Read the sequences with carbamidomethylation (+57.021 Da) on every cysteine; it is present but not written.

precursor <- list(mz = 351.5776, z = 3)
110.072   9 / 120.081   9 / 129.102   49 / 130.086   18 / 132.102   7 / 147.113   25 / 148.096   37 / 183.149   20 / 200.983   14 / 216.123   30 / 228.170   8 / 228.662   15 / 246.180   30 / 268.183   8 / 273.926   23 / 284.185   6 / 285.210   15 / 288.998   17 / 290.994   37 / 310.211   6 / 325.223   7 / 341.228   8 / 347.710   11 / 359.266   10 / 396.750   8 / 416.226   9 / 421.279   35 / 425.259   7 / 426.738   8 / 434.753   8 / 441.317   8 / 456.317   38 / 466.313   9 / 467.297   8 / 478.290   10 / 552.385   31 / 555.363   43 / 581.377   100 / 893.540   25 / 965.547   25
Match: KVKQLPLVK - 99%
Modifications: none
Molecular formula: C50H93N13O11
Calculated mass: 1051.7118 Da
Intensity explained: 27%
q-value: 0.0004
Source protein: Clathrin heavy chain 1 (CLTC, Q00610)
Protein's organism: Homo sapiens
Annotation:
* 129.102 = y1-H2O
* 456.317 = y4
* 246.180 = y2
* 147.113 = y1
* 130.086 = y1-NH3
* 228.662 = y4^2+
* 359.266 = y3
* 466.313 = b4-H2O
* 467.297 = b4-NH3
* 228.170 = b2
* 310.211 = int PLV

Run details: This one is from Homo sapiens. Peptides analyzed as is, no protease digest. Spectra were acquired on Orbitrap Fusion Lumos.